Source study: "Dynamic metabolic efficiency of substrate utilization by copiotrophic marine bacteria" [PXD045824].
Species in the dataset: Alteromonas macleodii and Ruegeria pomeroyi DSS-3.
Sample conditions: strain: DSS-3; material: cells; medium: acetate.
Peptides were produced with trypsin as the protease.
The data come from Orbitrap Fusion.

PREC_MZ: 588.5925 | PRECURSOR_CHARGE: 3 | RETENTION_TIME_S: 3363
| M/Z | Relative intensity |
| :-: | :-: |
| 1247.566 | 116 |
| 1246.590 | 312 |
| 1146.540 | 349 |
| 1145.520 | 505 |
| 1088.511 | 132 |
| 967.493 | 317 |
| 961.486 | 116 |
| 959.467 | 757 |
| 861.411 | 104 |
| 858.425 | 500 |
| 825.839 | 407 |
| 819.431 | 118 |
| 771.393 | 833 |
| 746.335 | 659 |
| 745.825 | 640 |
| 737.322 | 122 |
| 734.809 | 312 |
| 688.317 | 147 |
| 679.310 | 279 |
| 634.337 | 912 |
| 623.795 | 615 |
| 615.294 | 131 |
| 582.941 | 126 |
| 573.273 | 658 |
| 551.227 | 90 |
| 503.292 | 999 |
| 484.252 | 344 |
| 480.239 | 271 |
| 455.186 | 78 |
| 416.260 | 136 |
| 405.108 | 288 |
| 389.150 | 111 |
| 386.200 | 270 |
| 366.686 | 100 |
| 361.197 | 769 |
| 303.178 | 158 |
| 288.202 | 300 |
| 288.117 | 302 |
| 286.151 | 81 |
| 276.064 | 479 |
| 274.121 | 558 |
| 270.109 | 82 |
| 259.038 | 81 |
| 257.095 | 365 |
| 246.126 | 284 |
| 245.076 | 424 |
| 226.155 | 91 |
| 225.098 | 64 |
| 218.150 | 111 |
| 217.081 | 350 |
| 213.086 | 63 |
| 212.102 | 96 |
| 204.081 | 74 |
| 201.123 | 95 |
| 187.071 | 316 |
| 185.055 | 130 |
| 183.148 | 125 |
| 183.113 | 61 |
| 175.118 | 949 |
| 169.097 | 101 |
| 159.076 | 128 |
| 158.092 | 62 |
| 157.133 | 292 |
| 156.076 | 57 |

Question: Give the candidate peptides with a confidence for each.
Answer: LC[+57.0215]DETGETSHMSIQR
ID confidence: very high, 99%

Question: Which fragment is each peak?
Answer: y4 (503.292); y1 (175.118); y5 (634.337); y6 (771.393); y8 (959.467); y10 2+ (573.273); y13 2+ (745.825); y11 2+ (623.795); b2 (274.121); y10 (1145.520); y7 (858.425); int C[+57.0215]D (276.064); int DE (245.076); y14 2+ (825.839); int DE-CO (217.081); int GE (187.071); y11 (1246.590); int ETG (288.117); int C[+57.0215]DE (405.108); a2 (246.126); y12-H2O 2+ (679.310); y8 2+ (480.239); y6 2+ (386.200); y2 (303.178); y12 2+ (688.317); y3 (416.260); y9 (1088.511); int TG (159.076); y13-NH3 2+ (737.322); b3 (389.150); int SI (201.123); int ETG-H2O (270.109); y2-NH3 (286.151); int ETSH (455.186); int SH (225.098); y1-NH3 (158.092); int SI-H2O (183.113)

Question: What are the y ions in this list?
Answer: y1, y2, y3, y4, y5, y6, y7, y8, y9, y10, y11, y12, y13 and y14.